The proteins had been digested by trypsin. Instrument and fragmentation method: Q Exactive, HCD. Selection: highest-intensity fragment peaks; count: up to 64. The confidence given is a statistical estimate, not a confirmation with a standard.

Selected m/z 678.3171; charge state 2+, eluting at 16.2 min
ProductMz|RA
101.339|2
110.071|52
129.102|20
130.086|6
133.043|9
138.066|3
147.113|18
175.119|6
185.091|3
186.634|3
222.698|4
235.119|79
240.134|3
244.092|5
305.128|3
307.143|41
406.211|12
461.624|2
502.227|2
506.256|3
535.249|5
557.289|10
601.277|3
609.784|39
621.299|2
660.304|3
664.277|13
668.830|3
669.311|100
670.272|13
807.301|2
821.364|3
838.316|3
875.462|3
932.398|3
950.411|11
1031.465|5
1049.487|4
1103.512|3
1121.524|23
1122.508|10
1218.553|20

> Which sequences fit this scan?
HPSEQIEEVC[+57.0215]K [near certain]

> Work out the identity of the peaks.
precursor-H2O 2+ 669.311 | b2 235.119 | H immonium 110.071 | y2 307.143 | y10 2+ 609.784 | y9 1121.524 | y1-H2O 129.102 | y10 1218.553 | y1 147.113 | y3 406.211 | b8 950.411 | C(cam) immonium 133.043 | y1-NH3 130.086 | y4 535.249 | b9-H2O 1031.465 | b9 1049.487 | b8-H2O 932.398 | internal PS 185.091 | y10-NH3 2+ 601.277 | y9-H2O 1103.512 | b7 821.364